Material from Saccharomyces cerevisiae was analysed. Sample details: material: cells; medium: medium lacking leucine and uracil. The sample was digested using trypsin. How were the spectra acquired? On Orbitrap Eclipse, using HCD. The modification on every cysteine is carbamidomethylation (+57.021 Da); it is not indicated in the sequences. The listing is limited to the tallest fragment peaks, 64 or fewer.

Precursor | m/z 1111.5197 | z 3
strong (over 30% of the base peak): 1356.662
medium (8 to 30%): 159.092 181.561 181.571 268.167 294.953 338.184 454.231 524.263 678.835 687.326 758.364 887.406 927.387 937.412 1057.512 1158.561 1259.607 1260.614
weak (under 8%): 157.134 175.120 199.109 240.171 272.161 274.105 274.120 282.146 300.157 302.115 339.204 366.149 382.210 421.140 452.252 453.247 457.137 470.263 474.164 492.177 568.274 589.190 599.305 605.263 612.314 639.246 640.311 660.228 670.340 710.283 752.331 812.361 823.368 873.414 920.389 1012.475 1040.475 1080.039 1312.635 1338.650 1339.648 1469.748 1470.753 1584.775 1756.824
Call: AISDAM[Oxidation]FANPK[Acetyl]ADWGDDIPTTK[Acetyl]EAYWYR, probability 0.90
PTMs: oxidation on M6, acetylation on K11 and acetylation on K22
Mass error: +7.2 ppm
Intensity explained: 82%
From protein: Asparagine synthetase [glutamine-hydrolyzing] 2 (ASN2, P49090)
Species: Saccharomyces cerevisiae
Precursor neutral mass: 3331.537 Da
Order not shown by the fragments: A1-S3, D4-M6, P10-W14, G15-D16
Assignments:
  157.13 a2
  159.09 imm(W)
  175.12 y1
  199.11 internal PT
  240.17 internal PK[Acetyl]-CO
  268.17 internal PK[Acetyl]
  272.16 b3
  274.11 internal SDA
  274.12 internal DW-CO
  282.15 internal K[Acetyl]E-H2O
  300.16 internal K[Acetyl]E
  302.12 internal DW
  338.18 y2
  339.20 internal PK[Acetyl]A
  366.15 internal AM[Oxidation]F
  382.21 internal NPK[Acetyl]
  421.14 internal SDAM[Oxidation]
  453.25 internal ANPK[Acetyl]
  454.23 internal PK[Acetyl]AD
  470.26 internal PTTK[Acetyl]
  474.16 internal DWGD
  524.26 y3
  599.31 internal PTTK[Acetyl]E
  605.26 b6
  640.31 internal PK[Acetyl]ADW
  670.34 internal PTTK[Acetyl]EA
  678.84 y10++
  687.33 y4
  752.33 b7
  758.36 y5
  823.37 b8
  873.41 b9-CH4SO
  887.41 y6
  920.39 b9-NH3
  937.41 b9
  1057.51 y7
  1158.56 y8
  1259.61 y9
  1260.61 y9 iso1
  1338.65 y10-H2O
  1339.65 y10-H2O iso1
  1356.66 y10
  1469.75 y11
  1470.75 y11 iso1
  1584.78 y12
  1756.82 y14